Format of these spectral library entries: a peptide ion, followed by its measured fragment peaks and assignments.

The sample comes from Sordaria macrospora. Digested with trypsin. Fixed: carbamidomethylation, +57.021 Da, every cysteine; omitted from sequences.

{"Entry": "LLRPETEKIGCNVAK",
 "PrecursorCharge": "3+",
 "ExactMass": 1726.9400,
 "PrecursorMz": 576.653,
 "mz_values": [121.084, 129.102, 130.086, 136.075, 143.082, 143.118, 147.113, 171.076, 173.129, 175.086, 175.119, 176.107, 183.112, 186.089, 188.103, 197.430, 199.181, 200.139, 216.097, 218.150, 221.128, 228.134, 231.113, 239.144, 240.135, 249.123, 332.102, 374.147, 383.277, 431.170, 502.274, 531.814, 540.823, 595.294, 598.271, 609.368, 648.313, 658.778, 676.320, 690.777, 692.405, 700.325, 706.364, 708.312, 710.417, 740.314, 741.904, 761.395, 778.347, 811.461, 821.447, 836.440, 839.462, 856.486, 872.379, 889.484, 925.462, 925.523, 936.372, 938.389, 967.555, 1038.485, 1074.445, 1613.028],
 "intensity_values": [15, 100, 25, 13, 5, 6, 33, 7, 9, 27, 17, 59, 5, 6, 7, 6, 17, 19, 8, 22, 45, 5, 25, 36, 14, 18, 6, 5, 18, 6, 15, 6, 13, 7, 8, 20, 84, 14, 5, 18, 6, 13, 8, 19, 16, 13, 7, 48, 5, 15, 6, 6, 85, 9, 23, 7, 22, 11, 10, 10, 50, 7, 10, 5],
 "ion": ["", "y1-18", "y1-17", "", "", "", "y1", "", "", "", "", "", "", "", "", "", "a2", "y2-18", "", "y2", "", "", "", "", "", "", "int(GCN)", "int(CNV)", "b3", "int(GCNV)", "", "b9-18^2+", "b9^2+", "", "", "b5", "y6", "", "", "", "b6-18", "", "b12^2+", "", "b6", "", "", "y7", "", "a7", "b7-18", "", "b7", "", "", "y8", "", "", "", "", "b8", "", "", ""]}
How sure: 99%

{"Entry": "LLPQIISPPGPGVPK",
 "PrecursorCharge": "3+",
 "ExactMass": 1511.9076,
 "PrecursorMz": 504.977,
 "mz_values": [115.086, 120.081, 129.102, 130.065, 130.086, 132.081, 136.076, 147.113, 157.097, 159.092, 170.060, 185.092, 185.165, 187.144, 193.098, 198.123, 199.180, 201.123, 204.135, 225.099, 226.119, 226.155, 227.175, 244.165, 249.159, 252.135, 309.155, 311.208, 314.207, 326.194, 339.202, 374.720, 380.229, 391.197, 408.223, 418.992, 424.293, 426.235, 427.306, 452.287, 474.238, 477.287, 485.283, 497.309, 521.304, 523.288, 539.319, 554.333, 565.371, 574.303, 590.373, 592.307, 622.320, 623.319, 651.383, 657.368, 725.375, 748.435, 798.415, 822.426, 835.467, 929.497, 948.535, 1061.635],
 "intensity_values": [7, 26, 16, 4, 4, 6, 19, 11, 12, 21, 24, 6, 10, 4, 11, 5, 56, 9, 3, 4, 77, 11, 17, 41, 3, 3, 8, 7, 4, 4, 58, 36, 19, 4, 49, 7, 6, 12, 3, 31, 5, 14, 4, 16, 15, 4, 26, 19, 18, 8, 4, 12, 9, 13, 100, 4, 5, 62, 4, 21, 39, 6, 14, 10],
 "ion": ["", "", "y1-18", "", "y1-17", "", "", "y1", "int(GV)", "", "", "int(SP)", "", "", "", "int(PQ-28)", "a2", "int(IS)", "", "", "int(PQ)", "y2-18", "b2", "y2", "y5^2+", "int(PPG)", "int(PGPG)", "", "int(IIS)", "y7^2+", "int(LPQ)", "y8^2+", "", "", "int(PGPGV)", "", "a4", "", "", "b4", "", "", "", "y5", "", "", "int(PQIIS)", "y6", "b5", "", "", "", "", "", "y7", "", "", "y8", "", "", "y9", "", "", "y11"]}
How sure: 99%

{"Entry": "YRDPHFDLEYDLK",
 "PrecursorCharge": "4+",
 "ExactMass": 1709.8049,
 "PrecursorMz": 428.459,
 "mz_values": [119.046, 120.081, 126.460, 129.102, 130.050, 130.086, 136.076, 147.112, 166.061, 199.180, 201.123, 207.124, 235.119, 242.186, 247.106, 251.101, 260.197, 263.102, 269.647, 275.102, 279.098, 303.147, 320.171, 335.158, 357.214, 363.214, 375.223, 382.193, 390.130, 394.696, 400.161, 408.693, 410.143, 417.186, 418.170, 435.198, 479.202, 497.214, 508.752, 514.321, 520.277, 532.251, 538.286, 582.300, 587.265, 610.297, 630.348, 641.313, 649.318, 667.329, 669.311, 672.399, 739.328, 743.439, 931.397, 1044.488],
 "intensity_values": [3, 11, 1, 17, 2, 11, 36, 23, 3, 2, 7, 3, 16, 5, 4, 2, 35, 1, 2, 1, 7, 6, 3, 9, 1, 10, 20, 1, 2, 1, 7, 3, 2, 1, 1, 94, 3, 45, 6, 1, 1, 2, 31, 5, 2, 6, 1, 21, 12, 4, 14, 5, 1, 10, 100, 16],
 "ion": ["", "F immonium", "", "y1-18", "", "y1-17", "Y immonium", "y1", "", "", "", "int(PH-28)", "int(PH)", "y2-18", "", "int(YD-28)", "y2", "int(FD)", "y4^2+", "", "int(YD)", "b2-17", "b2", "b5^2+", "y3-18", "", "y3", "y6-17^2+", "", "", "int(HFD)", "b6^2+", "", "b3-18", "b3-17", "b3", "", "int(DPHF)", "", "", "y4-18", "b4", "y4", "", "b9^2+", "int(PHFDL)", "", "a5", "y5-18", "y5", "b5", "", "", "", "b7", "b8"]}
How sure: 99%

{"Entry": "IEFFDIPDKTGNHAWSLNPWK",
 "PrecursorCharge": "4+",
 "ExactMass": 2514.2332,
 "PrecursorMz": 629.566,
 "mz_values": [201.123, 215.139, 231.112, 235.108, 243.133, 249.123, 256.144, 259.108, 263.102, 267.149, 277.119, 284.139, 295.143, 333.192, 341.180, 398.180, 406.173, 410.171, 430.244, 442.228, 495.259, 521.200, 527.262, 539.214, 544.283, 613.292, 649.325, 652.292, 657.366, 661.303, 705.842, 709.339, 709.686, 722.352, 744.400, 750.349, 808.340, 821.392, 822.376, 827.897, 848.423, 876.436, 910.423, 930.484, 981.450, 989.995, 990.478, 1001.516, 1007.464, 1109.566, 1135.525, 1138.575, 1207.570, 1305.571, 1309.643, 1310.614, 1321.623, 1410.659, 1411.696, 1538.772, 1732.828, 1733.831, 1750.861, 1862.932],
 "intensity_values": [12, 68, 7, 2, 45, 20, 9, 2, 16, 35, 8, 17, 14, 8, 9, 2, 4, 70, 50, 3, 9, 8, 2, 6, 9, 3, 2, 3, 4, 3, 2, 2, 2, 9, 30, 14, 2, 13, 2, 2, 3, 3, 2, 49, 4, 7, 11, 24, 3, 2, 2, 4, 9, 3, 7, 4, 29, 4, 3, 19, 10, 12, 100, 8],
 "ion": ["int(SL)", "a2", "", "int(FD-28)", "b2", "int(EF-28)", "int(PW-28)", "int(EF-18)", "int(FD)", "int(FF-28)", "int(EF)", "int(PW)", "int(FF)", "y2", "int(PDK)", "int(NPW)", "", "int(FFD)", "y3", "int(PDKT)", "", "", "y4-17", "int(EFFD)", "y4", "int(PDKTGN)", "", "b5", "y5", "", "y12^2+", "", "", "", "y6", "", "", "", "", "", "", "", "", "y7", "", "y17^2+", "", "y8", "", "", "", "y9", "", "", "y11", "", "", "", "", "y13", "y15-18", "y15-17", "y15", ""]}
How sure: 99%